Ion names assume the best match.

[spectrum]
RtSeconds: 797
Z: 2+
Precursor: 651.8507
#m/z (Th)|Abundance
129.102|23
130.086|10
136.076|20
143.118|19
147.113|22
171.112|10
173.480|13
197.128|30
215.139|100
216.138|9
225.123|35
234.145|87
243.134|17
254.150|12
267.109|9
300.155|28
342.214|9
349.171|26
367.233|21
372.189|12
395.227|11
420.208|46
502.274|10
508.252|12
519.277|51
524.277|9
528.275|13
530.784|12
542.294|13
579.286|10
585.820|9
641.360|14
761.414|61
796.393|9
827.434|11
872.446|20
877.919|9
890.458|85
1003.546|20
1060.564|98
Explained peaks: 129.102 -> y1-H2O, 130.086 -> y1-NH3, 143.118 -> internal LG-CO, 147.113 -> y1, 171.112 -> internal LG, 215.139 -> a2, 225.123 -> b2-H2O, 234.145 -> y2, 243.134 -> b2, 300.155 -> b3, 342.214 -> internal K[+114.0429]V, 349.171 -> y3, 372.189 -> internal EK[+114.0429], 395.227 -> b4-H2O, 420.208 -> y4, 502.274 -> y8 2+, 519.277 -> y5, 524.277 -> b5-H2O, 528.275 -> internal K[+114.0429]VAD, 530.784 -> y9 2+, 542.294 -> internal GLEK[+114.0429], 761.414 -> y6, 872.446 -> y7-H2O, 890.458 -> y7, 1003.546 -> y8, 1060.564 -> y9
Interpretation: ELGLEK[+114.0429]VADSK (99%)
Elemental formula: C55H95N15O21; Theoretical neutral mass: 1301.6827 Da; Error: +3.2 ppm; Backbone bonds with an ion: 9 of 10; From protein: Broad substrate specificity ATP-binding cassette transporter ABCG2 (Abcg2, Q7TMS5); Protein positions: 166-176

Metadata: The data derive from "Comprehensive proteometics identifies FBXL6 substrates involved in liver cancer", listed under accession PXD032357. The sample was prepared from Mus musculus. Sample details: material: liver tissue; health: hepatocellular carcinoma. The digest was prepared with trypsin. Fragment spectra were generated by HCD and measured on Orbitrap Fusion.